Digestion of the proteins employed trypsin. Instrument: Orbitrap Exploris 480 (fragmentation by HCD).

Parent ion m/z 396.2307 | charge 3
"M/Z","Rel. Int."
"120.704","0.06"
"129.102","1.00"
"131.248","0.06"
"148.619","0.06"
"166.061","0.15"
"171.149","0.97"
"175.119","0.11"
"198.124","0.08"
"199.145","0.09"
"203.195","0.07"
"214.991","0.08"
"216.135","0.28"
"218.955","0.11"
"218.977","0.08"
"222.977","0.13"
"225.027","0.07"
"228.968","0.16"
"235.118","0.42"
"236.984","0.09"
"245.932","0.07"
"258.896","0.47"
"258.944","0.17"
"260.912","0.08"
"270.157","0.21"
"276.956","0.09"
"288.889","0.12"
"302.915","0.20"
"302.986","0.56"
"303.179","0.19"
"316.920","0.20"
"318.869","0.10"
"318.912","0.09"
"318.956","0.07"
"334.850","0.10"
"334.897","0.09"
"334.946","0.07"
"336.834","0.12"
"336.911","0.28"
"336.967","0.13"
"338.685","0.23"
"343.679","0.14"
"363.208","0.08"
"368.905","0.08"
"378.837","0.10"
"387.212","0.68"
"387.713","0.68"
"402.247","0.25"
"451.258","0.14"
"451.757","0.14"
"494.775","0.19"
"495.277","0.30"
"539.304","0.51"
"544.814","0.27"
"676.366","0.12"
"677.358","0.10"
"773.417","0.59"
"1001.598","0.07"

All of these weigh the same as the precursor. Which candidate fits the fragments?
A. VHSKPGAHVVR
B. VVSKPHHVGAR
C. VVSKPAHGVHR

Answer: B (VVSKPHHVGAR). b and y ions matched to peaks: 1 for A, 12 for B and 8 for C.

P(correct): 99%
Labelled peaks:
175.119,y1
303.179,y3
402.247,y4
539.304,y5
270.157,y5^2
676.366,y6
338.685,y6^2
773.417,y7
387.212,y7^2
451.258,y8^2
494.775,y9^2
363.208,y10^3
199.145,b2
171.149,a2
387.713,y7^2+i
451.757,y8^2+i